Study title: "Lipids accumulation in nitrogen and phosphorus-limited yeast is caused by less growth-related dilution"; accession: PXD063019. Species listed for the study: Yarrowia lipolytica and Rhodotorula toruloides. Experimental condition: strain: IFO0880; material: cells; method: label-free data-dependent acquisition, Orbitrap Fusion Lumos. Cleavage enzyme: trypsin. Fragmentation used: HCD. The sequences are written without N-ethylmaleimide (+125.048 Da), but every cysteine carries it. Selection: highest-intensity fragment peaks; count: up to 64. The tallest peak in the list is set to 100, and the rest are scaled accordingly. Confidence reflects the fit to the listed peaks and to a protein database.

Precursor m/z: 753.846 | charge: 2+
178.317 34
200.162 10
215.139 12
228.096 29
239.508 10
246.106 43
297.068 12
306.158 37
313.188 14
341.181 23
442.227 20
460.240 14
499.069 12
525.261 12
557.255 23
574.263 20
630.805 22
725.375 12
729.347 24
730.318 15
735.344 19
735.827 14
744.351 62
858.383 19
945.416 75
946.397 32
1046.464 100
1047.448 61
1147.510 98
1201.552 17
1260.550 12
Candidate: SGTLTTSETAHNMR with an M+1 precursor (fairly confident)
Modified residues: none | Formula: C59H100N20O24S | Monoisotopic mass: 1504.6940 Da | Explained intensity: 68% | Stretches of unproven order: S1-T3, T9-A10, H11-N12, M13-R14
Fragment ions: 306.158 y2 | 557.255 y4 | 729.347 y6 | 858.383 y7 | 945.416 y8 | 1046.464 y9 | 1147.510 y10 | 574.263 y10 2+ | 630.805 y11 2+ | 246.106 b3 | 460.240 b5 | 228.096 b3-H2O | 341.181 b4-H2O | 442.227 b5-H2O | 744.351 p-H2O 2+ | 215.139 internal TL